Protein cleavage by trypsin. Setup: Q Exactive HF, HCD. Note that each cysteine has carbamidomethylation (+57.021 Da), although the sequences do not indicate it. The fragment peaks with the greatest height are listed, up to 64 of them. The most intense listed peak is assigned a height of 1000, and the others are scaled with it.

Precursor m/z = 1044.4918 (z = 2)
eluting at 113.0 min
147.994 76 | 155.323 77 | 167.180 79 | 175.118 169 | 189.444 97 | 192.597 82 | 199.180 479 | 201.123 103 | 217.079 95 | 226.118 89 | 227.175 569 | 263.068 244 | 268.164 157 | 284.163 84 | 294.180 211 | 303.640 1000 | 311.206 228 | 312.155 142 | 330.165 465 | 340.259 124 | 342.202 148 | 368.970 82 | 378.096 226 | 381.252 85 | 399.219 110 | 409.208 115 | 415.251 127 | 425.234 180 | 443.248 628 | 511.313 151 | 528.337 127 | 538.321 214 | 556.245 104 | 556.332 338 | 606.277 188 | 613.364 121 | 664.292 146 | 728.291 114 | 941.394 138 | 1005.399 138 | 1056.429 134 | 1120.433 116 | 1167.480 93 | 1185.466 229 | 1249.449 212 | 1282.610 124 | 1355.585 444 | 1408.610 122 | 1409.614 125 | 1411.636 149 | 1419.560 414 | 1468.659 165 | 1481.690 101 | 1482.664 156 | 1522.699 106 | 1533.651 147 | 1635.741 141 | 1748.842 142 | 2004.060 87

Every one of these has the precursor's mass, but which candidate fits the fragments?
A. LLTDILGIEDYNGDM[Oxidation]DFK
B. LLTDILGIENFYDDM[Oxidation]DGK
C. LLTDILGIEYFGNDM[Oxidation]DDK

Chosen: A (LLTDILGIEDYNGDM[Oxidation]DFK).

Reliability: 98%
Explained peaks:
m/z 199.180: a2
m/z 227.175: b2
m/z 294.180: y2
m/z 312.155: internal LTD-H2O
m/z 330.165: internal LTD
m/z 342.202: internal DIL
m/z 378.096: internal DM[Oxidation]D
m/z 409.208: y3
m/z 415.251: a4
m/z 425.234: b4-H2O
m/z 443.248: b4
m/z 528.337: a5
m/z 538.321: b5-H2O
m/z 556.245: y4
m/z 556.332: b5
m/z 664.292: y6-CH4SO
m/z 728.291: y6
m/z 941.394: y8-CH4SO
m/z 1005.399: y8
m/z 1056.429: y9-CH4SO
m/z 1120.433: y9
m/z 1185.466: y10-CH4SO
m/z 1249.449: y10
m/z 1419.560: y12
m/z 1468.659: y13-CH4SO